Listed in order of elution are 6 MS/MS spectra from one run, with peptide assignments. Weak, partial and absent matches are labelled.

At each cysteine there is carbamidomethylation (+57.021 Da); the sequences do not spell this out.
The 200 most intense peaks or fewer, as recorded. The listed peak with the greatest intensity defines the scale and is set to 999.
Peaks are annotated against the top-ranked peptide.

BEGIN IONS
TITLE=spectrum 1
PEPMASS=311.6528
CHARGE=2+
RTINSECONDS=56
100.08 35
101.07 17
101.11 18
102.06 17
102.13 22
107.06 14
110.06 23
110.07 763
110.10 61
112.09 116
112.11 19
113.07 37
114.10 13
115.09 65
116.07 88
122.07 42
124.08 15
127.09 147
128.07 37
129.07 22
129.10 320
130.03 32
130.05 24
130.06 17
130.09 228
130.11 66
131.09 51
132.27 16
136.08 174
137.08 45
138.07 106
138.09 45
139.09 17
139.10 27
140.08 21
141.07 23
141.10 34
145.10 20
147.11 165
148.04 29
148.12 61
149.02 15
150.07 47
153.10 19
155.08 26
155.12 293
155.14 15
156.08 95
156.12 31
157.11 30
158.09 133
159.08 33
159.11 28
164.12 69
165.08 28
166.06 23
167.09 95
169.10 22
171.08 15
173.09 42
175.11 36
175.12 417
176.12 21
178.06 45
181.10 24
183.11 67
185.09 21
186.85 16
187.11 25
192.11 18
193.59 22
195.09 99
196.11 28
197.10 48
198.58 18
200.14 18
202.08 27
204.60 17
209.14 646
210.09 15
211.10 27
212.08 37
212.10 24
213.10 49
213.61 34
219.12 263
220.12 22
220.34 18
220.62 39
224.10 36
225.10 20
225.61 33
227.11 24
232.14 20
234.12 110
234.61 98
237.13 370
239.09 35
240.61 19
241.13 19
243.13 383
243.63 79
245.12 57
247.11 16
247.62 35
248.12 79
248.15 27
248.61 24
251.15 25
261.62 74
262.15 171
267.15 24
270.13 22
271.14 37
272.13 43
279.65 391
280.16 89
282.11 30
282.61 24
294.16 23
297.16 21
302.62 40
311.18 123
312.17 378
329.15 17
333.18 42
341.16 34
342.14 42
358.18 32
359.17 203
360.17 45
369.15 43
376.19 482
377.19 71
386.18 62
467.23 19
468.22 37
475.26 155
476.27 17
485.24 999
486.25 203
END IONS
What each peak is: nothing assigned
Call: not identified

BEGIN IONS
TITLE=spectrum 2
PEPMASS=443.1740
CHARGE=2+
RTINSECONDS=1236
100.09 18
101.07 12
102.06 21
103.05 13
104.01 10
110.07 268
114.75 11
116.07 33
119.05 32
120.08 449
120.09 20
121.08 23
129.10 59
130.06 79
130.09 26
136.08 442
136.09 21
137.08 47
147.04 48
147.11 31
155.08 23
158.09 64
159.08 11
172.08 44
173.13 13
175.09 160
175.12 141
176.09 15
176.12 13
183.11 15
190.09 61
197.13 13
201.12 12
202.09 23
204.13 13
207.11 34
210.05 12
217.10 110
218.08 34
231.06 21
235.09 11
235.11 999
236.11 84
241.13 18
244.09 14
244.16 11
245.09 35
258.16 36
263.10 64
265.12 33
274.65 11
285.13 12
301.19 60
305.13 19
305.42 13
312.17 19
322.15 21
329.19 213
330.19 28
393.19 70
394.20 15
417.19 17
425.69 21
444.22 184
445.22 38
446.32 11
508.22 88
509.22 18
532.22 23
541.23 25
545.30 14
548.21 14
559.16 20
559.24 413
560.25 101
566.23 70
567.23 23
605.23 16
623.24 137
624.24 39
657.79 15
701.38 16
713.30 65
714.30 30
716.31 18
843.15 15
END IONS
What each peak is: 175.12 [y1], 322.15 [y2], 393.19 [y3], 508.22 [y4], 623.24 [y5], 263.10 [b2], 158.09 [y1-NH3], 258.16 [y2-CH4SO], 329.19 [y3-CH4SO], 444.22 [y4-CH4SO], 559.24 [y5-CH4SO], 605.23 [y5-H2O], 245.09 [b2-H2O], 235.11 [a2], 231.06 [internal-DD], 120.08 [imm(F)], 121.08 [imm(F) iso1], 176.12 [y1 iso1], 236.11 [a2 iso1], 330.19 [y3-CH4SO iso1], 394.20 [y3 iso1], 445.22 [y4-CH4SO iso1], 509.22 [y4 iso1], 560.25 [y5-CH4SO iso1], 624.24 [y5 iso1]
Call: DFDDAM[Oxidation]R
Estimated probability: 85%

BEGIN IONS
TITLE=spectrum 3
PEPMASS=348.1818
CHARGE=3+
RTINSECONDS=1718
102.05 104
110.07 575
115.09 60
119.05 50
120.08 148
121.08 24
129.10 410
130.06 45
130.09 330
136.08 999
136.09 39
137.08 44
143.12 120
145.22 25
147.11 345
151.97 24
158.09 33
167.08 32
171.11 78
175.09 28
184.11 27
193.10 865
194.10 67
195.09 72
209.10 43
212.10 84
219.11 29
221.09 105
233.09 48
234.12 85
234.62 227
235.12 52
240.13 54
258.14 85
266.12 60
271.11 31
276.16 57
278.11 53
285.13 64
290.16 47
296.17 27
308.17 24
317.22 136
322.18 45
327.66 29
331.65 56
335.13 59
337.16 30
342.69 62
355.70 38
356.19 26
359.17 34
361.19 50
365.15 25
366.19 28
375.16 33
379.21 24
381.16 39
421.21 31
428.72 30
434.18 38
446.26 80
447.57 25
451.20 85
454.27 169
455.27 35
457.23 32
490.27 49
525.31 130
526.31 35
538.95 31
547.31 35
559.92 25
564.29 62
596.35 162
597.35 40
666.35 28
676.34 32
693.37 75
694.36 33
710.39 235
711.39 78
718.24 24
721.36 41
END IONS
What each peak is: 147.11 [y1], 276.16 [y2], 446.26 [y4], 547.31 [y5], 342.69 [y6²⁺], 212.10 [b2], 359.17 [b3], 327.66 [b6²⁺], 129.10 [y1-H2O], 130.09 [y1-NH3], 258.14 [y2-H2O], 130.06 [y2-NH3²⁺], 666.35 [y6-H2O], 184.11 [a2], 102.05 [imm(E)], 110.07 [imm(H)], 120.08 [imm(F)]
Call: PNFHTGLEK
Estimated probability: 95%

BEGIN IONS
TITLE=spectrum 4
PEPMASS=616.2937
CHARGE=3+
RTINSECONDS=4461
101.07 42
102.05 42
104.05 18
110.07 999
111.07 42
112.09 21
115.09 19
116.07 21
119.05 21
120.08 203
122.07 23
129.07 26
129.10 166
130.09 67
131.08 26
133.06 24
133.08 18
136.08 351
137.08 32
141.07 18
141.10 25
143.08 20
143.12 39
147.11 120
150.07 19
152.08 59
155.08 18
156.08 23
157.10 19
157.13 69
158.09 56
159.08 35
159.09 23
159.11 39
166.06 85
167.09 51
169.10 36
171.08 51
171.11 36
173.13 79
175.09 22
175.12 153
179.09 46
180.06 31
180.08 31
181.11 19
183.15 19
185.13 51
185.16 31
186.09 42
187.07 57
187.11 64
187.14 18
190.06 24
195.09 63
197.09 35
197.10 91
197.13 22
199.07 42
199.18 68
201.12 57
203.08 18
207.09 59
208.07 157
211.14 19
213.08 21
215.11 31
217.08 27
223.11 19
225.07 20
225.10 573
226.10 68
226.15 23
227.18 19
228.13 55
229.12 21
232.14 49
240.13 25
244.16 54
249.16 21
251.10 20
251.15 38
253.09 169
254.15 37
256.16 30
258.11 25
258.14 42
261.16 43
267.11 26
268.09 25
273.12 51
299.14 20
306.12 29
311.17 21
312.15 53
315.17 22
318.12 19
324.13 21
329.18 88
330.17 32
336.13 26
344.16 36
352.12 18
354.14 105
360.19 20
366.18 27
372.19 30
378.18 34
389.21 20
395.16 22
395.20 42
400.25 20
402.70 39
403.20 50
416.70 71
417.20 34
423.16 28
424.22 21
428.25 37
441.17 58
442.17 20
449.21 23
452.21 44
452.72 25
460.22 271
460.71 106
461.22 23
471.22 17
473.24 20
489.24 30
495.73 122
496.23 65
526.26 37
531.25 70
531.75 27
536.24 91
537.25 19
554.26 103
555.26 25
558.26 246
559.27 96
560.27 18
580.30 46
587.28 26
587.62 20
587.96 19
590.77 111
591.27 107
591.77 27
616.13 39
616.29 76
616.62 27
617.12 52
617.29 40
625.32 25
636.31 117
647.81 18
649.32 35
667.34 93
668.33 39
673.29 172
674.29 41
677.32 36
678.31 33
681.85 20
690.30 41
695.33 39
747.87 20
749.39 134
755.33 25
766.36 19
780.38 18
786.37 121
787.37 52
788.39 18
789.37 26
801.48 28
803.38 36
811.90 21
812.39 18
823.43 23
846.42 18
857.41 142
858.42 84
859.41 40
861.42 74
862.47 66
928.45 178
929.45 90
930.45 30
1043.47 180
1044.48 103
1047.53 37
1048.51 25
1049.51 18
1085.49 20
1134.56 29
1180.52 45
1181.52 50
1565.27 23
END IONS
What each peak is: nothing assigned
Call: unassigned

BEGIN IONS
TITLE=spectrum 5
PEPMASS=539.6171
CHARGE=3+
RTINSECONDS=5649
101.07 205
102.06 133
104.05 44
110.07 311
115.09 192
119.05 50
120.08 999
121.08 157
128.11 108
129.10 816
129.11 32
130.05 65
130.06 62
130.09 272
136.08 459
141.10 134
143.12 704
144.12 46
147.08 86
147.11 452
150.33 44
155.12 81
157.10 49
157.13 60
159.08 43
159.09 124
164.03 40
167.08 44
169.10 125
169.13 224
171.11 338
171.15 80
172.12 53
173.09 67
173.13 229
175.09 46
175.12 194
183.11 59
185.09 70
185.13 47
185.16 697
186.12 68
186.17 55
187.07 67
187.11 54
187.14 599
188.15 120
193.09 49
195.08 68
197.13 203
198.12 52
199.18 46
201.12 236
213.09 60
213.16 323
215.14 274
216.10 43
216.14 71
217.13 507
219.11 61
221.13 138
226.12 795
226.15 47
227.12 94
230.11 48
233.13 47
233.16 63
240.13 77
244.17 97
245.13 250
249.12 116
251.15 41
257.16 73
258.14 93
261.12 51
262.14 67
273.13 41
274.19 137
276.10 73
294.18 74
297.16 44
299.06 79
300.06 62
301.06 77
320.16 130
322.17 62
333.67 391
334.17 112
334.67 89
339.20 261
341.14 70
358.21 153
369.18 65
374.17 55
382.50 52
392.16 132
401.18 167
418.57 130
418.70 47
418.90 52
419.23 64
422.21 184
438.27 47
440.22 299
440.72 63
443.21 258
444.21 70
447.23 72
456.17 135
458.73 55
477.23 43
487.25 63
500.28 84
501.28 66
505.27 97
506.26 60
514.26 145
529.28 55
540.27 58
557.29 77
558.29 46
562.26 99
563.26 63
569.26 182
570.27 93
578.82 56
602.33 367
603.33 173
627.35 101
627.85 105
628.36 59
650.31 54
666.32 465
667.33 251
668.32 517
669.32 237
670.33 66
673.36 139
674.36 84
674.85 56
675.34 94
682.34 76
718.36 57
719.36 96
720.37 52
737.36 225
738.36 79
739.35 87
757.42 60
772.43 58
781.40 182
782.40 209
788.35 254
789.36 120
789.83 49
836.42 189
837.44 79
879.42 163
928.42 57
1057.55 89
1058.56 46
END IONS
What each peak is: nothing assigned
Call: no reliable match

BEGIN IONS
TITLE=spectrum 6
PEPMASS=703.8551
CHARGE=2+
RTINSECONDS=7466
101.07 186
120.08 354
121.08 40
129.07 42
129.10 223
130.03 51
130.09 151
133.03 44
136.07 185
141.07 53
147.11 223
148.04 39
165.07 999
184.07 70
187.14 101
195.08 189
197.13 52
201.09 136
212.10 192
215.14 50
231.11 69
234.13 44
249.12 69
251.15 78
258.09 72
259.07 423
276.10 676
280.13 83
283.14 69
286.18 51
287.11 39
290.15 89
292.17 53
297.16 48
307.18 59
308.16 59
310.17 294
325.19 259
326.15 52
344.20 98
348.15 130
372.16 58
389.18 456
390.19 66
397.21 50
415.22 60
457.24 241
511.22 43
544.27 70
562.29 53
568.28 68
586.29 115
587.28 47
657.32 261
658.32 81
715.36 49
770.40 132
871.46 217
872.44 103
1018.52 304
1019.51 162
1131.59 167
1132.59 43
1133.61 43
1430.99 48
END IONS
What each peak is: nothing assigned
Call: no confident match

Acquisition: enzyme=trypsin. The spectra come from Q Exactive, and fragmentation was by HCD.